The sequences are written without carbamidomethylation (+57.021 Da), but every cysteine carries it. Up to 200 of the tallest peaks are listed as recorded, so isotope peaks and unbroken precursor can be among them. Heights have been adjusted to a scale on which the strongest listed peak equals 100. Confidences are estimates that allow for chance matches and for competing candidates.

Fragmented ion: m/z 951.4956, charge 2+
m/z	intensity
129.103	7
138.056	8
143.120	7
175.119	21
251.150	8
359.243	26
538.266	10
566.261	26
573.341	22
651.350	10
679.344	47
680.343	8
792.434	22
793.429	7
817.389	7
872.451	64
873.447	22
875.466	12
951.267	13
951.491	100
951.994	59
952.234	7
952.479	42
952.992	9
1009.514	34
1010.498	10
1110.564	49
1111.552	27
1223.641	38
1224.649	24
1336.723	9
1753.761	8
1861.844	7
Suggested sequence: ALDEHLITHPSDVDALR
Match probability: 0.99
Molecular formula: C82H132N24O28
Matched intensity: 79%
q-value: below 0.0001
Observed mass: 1900.977 Da
Ions assigned:
y1	175.119
y3	359.243
y5	573.341
y8	872.451
y9	1009.514
y10	1110.564
y11	1223.641
y12	1336.723
b5	566.261
b6	679.344
b7	792.434
b8-H2O	875.466
a5	538.266
a6	651.350
p^2	951.491
internal-HL	251.150
b6 isotope	680.343
y8 isotope	873.447
p^2 isotope	951.994
y11 isotope	1224.649

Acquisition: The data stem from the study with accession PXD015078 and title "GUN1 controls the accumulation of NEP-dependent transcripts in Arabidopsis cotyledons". Species sampled: Arabidopsis thaliana. Digestion enzyme: trypsin. What were the spectra measured on? Q Exactive.